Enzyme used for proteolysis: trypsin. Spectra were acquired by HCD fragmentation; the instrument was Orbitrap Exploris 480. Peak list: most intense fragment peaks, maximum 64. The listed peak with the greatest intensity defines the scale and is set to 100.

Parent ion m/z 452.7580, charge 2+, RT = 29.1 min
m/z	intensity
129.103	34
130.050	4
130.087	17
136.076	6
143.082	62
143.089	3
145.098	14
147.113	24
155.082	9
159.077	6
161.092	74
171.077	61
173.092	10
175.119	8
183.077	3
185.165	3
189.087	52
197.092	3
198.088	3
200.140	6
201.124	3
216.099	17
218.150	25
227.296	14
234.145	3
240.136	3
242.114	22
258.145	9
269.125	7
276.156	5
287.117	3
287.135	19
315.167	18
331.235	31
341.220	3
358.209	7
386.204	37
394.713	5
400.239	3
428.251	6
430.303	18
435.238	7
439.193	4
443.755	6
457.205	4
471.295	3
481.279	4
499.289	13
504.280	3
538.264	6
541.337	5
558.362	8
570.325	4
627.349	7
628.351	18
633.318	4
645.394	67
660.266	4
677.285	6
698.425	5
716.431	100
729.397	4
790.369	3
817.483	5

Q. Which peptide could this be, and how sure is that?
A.
1) STASQVIAK (99%)

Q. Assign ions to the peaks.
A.
147.113	y1 +K
218.150	y2 +A
331.235	y3 +I
430.303	y4 +V
558.362	y5 +Q
645.394	y6 +S
716.431	y7 +A
817.483	y8 +T
189.087	b2 +ST
129.103	y1-H2O
130.087	y1-NH3
200.140	y2-H2O
201.124	y2-NH3
541.337	y5-NH3
698.425	y7-H2O
400.239	y8-H2O^2
171.077	b2-H2O
242.114	b3-H2O
457.205	b5-H2O
161.092	a2
443.755	prec-H2O^2
145.098	TA-CO internal
155.082	TA-H2O internal
159.077	AS internal
173.092	TA internal
198.088	SQ-H2O internal
216.099	SQ internal
269.125	ASQ-H2O internal
287.135	ASQ internal
315.167	SQV internal
341.220	QVI internal
386.204	ASQV internal
428.251	SQVI internal

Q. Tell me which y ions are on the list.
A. y1, y2, y3, y4, y5, y6, y7 and y8.